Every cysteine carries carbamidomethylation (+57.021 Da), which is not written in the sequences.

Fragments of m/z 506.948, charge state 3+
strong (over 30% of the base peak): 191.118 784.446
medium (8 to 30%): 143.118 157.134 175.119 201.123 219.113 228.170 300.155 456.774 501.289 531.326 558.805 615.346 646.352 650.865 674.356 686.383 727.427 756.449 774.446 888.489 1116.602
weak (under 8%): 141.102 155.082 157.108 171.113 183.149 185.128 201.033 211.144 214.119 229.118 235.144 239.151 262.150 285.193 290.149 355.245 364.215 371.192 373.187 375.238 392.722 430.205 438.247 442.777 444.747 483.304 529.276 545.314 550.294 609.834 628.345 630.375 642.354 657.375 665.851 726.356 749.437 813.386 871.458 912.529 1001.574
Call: FAALDLNKDGVLSR, 99%
Modifications: none
Formula: C67H111N19O21
Explained intensity: 51%
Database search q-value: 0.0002
Protein: (thale cress) hypothetical protein (At2g44310, A0A178VQV6)
Organism: Arabidopsis thaliana
Peaks accounted for:
157.108,y1-H2O
157.134,int. AL-CO
175.119,y1
185.128,int. AL
191.118,a2
201.123,int. LS
219.113,b2
229.118,int. LD
262.150,y2
290.149,b3
300.155,int. ALD
371.192,int. AALD
375.238,y3
444.747,y8 2+
501.289,y9 2+
531.326,y5
550.294,y10-NH3 2+
558.805,y10 2+
615.346,y11 2+
628.345,y6-H2O
642.354,y12-NH3 2+
646.352,y6
650.865,y12 2+
686.383,y13 2+
774.446,y7
871.458,y8-NH3
888.489,y8
1001.574,y9
1116.602,y10

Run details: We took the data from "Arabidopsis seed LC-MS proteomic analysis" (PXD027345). The sample originates from Arabidopsis thaliana. Conditions of this sample: strain: Columbia-0; material: germinating seeds; genotype: wild type; extract: total protein, chloroform/methanol precipitation, tryptic digest. The proteins were cleaved with trypsin. Mass spectrometer Q Exactive HF, fragmentation HCD.